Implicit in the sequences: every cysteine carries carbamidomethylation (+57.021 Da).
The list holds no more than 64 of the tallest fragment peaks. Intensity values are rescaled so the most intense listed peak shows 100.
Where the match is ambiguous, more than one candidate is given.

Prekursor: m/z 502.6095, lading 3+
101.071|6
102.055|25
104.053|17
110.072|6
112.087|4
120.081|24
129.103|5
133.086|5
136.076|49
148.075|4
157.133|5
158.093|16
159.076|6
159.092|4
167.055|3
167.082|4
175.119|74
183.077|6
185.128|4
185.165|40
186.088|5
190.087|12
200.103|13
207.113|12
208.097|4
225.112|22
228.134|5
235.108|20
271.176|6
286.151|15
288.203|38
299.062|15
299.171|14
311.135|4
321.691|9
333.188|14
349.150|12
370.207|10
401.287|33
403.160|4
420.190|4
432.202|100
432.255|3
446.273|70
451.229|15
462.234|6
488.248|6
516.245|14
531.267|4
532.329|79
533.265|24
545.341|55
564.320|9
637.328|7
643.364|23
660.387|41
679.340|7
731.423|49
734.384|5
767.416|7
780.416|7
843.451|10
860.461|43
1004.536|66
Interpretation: YALNALEAQMILR
How sure: 99%
Mods: none
Matched intensity: 52%
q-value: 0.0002
Protein: 40S ribosomal protein S4 (Tb11.02.1085, Q386F2)
Position in protein: 51-63
Taxon: Trypanosoma brucei
Measured neutral mass: 1504.807 Da
Residues the ladder does not order: Y1-A2, L3-N4
Fragment matches: 101.07 (Imm-Q), 102.06 (Imm-E), 104.05 (Imm-M), 112.09 (Imm-R-NH3), 136.08 (Imm-Y), 157.13 (internal-AL-CO), 158.09 (y1-NH3+), 175.12 (y1+), 185.13 (internal-AL), 186.09 (internal-NA), 200.10 (internal-AQ), 207.11 (a2+), 228.13 (internal-LN), 235.11 (b2+), 271.18 (y2-NH3+), 288.20 (y2+), 299.17 (internal-ALN), 370.21 (internal-ALNA), 401.29 (y3+), 462.23 (b4+), 516.25 (b5-NH3+), 532.33 (y4+), 533.27 (b5+), 643.36 (y5-NH3+), 660.39 (y5+), 731.42 (y6+), 860.46 (y7+)

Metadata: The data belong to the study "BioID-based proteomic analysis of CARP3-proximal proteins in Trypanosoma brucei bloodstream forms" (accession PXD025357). The sample was obtained from Trypanosoma brucei. Sample details: material: cells; time: bloodstream form. The peptides come from proteins digested with trypsin. Instrument = Q Exactive. Fragment m/z values are singly charged equivalents where a charge could be assigned, and as recorded otherwise.